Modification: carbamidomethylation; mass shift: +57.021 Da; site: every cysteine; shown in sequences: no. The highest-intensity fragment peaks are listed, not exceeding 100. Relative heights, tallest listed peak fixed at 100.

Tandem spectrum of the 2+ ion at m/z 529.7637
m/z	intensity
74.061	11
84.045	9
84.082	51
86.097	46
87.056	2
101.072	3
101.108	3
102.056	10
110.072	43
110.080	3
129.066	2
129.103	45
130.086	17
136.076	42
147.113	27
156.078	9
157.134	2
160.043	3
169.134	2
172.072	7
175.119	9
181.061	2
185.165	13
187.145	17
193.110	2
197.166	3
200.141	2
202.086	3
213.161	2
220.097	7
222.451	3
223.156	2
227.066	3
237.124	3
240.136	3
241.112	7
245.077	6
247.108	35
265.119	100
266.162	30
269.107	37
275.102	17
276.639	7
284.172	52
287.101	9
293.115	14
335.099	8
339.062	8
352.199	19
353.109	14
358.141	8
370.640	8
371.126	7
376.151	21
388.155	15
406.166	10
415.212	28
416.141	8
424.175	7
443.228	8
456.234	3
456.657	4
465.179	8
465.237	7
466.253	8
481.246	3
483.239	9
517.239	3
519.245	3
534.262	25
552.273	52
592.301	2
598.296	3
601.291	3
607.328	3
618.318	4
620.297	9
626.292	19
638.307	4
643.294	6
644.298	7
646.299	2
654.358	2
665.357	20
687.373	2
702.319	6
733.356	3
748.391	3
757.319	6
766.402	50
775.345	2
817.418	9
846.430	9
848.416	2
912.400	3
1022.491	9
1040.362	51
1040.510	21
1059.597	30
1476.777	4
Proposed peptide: EYTIHMHK
Posterior probability: 90%
Mods: none
Formula: C47H71N13O13S
Bonds covered: 7 of 7
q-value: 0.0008
Source protein: 60S ribosomal protein L31 (BJF96_g4318, A0A2J8D9L9)
Identified fragments: immonium T = 74.06, immonium E-H2O = 84.05, immonium K-NH3 = 84.08, immonium L/I = 86.10, immonium K = 101.11, a1 = 102.06, immonium H = 110.07, y1-H2O = 129.10, y1-NH3 = 130.09, immonium Y = 136.08, y1 = 147.11, internal-HM-CO = 241.11, a2 = 265.12, y2-H2O = 266.16, internal-HM = 269.11, b2-H2O = 275.10, y4^2+ = 276.64, y2 = 284.17, b2 = 293.12, internal-TIH = 352.20, b3-H2O = 376.15, internal-HMH = 406.17, y3 = 415.21, y7-H2O^2+ = 456.23, y7^2+ = 465.24, internal-TIHM = 483.24, y4-H2O = 534.26, y4 = 552.27, b5-H2O = 626.29, b5 = 644.30, y5 = 665.36, y6-H2O = 748.39, y6 = 766.40, b6 = 775.35, b7 = 912.40

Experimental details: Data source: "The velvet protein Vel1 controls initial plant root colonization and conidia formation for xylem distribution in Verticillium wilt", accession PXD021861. The sample analysed here came from Verticillium dahliae JR2. Sample conditions: strain: JR2; material: mycelium; medium: potato dextrose medium; time: 72 h growth; extract: GFP-Trap affinity pull-down. The enzyme used for digestion was trypsin. Instrument: Q Exactive HF. Fragment m/z values are singly charged equivalents where a charge could be assigned, and as recorded otherwise.